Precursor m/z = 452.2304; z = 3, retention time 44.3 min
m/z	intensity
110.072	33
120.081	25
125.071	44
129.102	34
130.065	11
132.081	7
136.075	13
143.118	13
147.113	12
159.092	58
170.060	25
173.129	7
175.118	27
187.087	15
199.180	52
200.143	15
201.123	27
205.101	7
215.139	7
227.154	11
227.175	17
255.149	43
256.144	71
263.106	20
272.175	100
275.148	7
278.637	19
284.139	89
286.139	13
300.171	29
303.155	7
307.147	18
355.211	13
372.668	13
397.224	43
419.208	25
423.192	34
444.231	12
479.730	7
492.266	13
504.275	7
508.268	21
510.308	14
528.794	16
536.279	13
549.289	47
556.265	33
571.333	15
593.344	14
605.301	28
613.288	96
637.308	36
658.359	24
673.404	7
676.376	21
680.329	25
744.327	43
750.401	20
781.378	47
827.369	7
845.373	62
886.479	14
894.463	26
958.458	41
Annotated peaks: [(263.106, "y2"), (419.208, "y3"), (556.265, "y4"), (278.637, "y4^2"), (613.288, "y5"), (307.147, "y5^2"), (744.327, "y6"), (372.668, "y6^2"), (845.373, "y7"), (423.192, "y7^2"), (958.458, "y8"), (479.730, "y8^2"), (536.279, "y9^2"), (284.139, "b2"), (397.224, "b3"), (510.308, "b4"), (355.211, "y3-CH4SO"), (492.266, "y4-CH4SO"), (549.289, "y5-CH4SO"), (275.148, "y5-CH4SO^2"), (680.329, "y6-CH4SO"), (781.378, "y7-CH4SO"), (827.369, "y7-H2O"), (894.463, "y8-CH4SO"), (504.275, "y9-CH4SO^2"), (593.344, "b5-H2O"), (256.144, "a2"), (199.180, "internal-II-CO"), (215.139, "internal-IT"), (227.175, "internal-II"), (272.175, "internal-WI-CO"), (300.171, "internal-WI"), (110.072, "immonium H"), (159.092, "immonium W")]
Candidate peptides:
* PWIITMGHRPM[Oxidation], probability 99%
Modified residues: oxidation on M11 | Precursor error: +0.6 ppm | Explained intensity: 67% | Backbone bonds with an ion: 8 of 10 | Organism: Homo sapiens | Precursor neutral mass: 1353.669 Da

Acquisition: Sampled organism(s): Homo sapiens. Fragmentation: HCD.